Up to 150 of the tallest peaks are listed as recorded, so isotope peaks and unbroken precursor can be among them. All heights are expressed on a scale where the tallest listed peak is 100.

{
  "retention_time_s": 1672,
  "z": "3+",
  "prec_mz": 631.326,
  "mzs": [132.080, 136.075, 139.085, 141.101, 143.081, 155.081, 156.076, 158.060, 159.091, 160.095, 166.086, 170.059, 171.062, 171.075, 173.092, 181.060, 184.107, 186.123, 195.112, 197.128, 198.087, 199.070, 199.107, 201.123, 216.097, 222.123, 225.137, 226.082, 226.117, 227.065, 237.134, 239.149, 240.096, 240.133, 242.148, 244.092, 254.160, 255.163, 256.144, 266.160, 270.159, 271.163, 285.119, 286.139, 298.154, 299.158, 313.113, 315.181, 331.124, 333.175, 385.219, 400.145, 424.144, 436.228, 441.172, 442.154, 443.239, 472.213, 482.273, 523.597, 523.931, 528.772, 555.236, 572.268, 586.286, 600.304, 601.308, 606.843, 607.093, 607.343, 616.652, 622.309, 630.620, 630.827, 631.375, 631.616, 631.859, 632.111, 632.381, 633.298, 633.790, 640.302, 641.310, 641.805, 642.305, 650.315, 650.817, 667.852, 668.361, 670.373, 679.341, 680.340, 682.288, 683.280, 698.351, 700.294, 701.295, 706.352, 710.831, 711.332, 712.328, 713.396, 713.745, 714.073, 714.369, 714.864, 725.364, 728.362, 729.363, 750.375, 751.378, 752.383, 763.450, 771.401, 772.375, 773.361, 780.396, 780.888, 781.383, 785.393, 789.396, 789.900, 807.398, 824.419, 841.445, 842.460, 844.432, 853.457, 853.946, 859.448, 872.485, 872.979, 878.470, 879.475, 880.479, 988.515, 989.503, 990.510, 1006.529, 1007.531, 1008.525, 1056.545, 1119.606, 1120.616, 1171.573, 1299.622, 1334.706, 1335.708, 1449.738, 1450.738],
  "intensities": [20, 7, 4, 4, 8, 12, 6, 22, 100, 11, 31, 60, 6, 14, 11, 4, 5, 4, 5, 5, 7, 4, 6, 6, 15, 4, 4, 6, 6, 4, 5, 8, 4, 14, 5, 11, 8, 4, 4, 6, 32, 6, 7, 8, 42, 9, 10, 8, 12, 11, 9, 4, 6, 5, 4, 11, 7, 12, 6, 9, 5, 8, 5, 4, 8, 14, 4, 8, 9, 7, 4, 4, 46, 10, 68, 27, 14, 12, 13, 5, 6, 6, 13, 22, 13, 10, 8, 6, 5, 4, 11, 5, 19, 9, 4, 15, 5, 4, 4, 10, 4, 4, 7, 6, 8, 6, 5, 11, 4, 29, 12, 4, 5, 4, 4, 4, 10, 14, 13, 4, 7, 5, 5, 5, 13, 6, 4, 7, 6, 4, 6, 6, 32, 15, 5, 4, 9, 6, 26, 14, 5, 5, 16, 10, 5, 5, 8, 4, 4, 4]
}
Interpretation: WKQDSQLQKAREDIF (99%)
Mods: none
Cleavages seen: 11 of 14
Observed mass: 1890.956 Da
Stretches of unproven order: S5-Q6, R11-D13
Annotated peaks: 159.091 = imm W; 160.095 = imm W+i; 166.086 = y1; 222.123 = b3^2; 298.154 = b2-17; 299.158 = b2-17+i; 313.113 = internal-QDS-18; 315.181 = b2; 331.124 = internal-QDS; 443.239 = b3; 472.213 = internal-ARED; 667.852 = y11^2; 679.341 = y5; 680.340 = y5+i; 725.364 = y12^2; 750.375 = y6; 751.378 = y6+i; 752.383 = y6+2i; 773.361 = b6; 780.396 = y13-18^2; 780.888 = y13-17^2; 781.383 = y13-17^2+i; 789.396 = y13^2; 789.900 = y13^2+i; 807.398 = b13^2; 844.432 = y14-18^2; 853.457 = y14^2; 878.470 = y7; 879.475 = y7+i; 880.479 = y7+2i; 988.515 = y8-18; 989.503 = y8-17; 990.510 = y8-17+i; 1006.529 = y8; 1007.531 = y8+i; 1119.606 = y9; 1120.616 = y9+i; 1334.706 = y11; 1335.708 = y11+i; 1449.738 = y12; 1450.738 = y12+i

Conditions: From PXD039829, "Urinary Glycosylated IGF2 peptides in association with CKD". Derived from Homo sapiens. The sample: material: urine; method: CE-MS/MS, Orbitrap Velos, positive mode, HCD. The analysis was done without digesting the sample with a protease.